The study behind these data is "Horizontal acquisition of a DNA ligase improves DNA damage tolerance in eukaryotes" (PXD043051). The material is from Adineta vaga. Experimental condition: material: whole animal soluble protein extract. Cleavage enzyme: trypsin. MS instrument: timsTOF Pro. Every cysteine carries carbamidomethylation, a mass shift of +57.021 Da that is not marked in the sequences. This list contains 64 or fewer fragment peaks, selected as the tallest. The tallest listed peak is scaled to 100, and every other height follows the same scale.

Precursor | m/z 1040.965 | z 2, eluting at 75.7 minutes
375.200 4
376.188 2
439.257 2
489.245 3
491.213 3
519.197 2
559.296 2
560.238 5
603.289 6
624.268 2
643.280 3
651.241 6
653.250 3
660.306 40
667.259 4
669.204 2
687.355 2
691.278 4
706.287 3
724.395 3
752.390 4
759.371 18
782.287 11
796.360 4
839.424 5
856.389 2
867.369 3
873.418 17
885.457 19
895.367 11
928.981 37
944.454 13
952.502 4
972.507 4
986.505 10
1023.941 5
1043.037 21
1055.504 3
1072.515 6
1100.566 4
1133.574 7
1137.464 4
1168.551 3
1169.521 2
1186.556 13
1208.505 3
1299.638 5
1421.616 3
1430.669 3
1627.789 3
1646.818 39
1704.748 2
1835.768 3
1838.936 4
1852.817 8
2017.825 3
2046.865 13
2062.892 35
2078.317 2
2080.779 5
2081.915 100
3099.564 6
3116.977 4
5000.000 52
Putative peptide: DIFDCMLNQANVGNNNNK (prob. 0.99)
Modified residues: only the fixed ones
Chemical formula: C84H133N27O31S2
Matched intensity: 31%
Backbone bonds with an ion: 14 of 17
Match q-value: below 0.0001
Neutral mass: 2079.915 Da
Residues whose order the peaks leave open: D1-I2, N16-K18
Explained peaks:
375.200: y3
376.188: b3
489.245: y4
491.213: b4
603.289: y5
643.280: y6-17
651.241: b5
660.306: y6
759.371: y7
782.287: b6
856.389: y8-17
867.369: a7
873.418: y8
895.367: b7
944.454: y9
1055.504: y10-17
1072.515: y10
1137.464: b9
1169.521: y11-17
1186.556: y11
1208.505: b10
1299.638: y12
1421.616: b12
1430.669: y13
1835.768: y16-17
1852.817: y16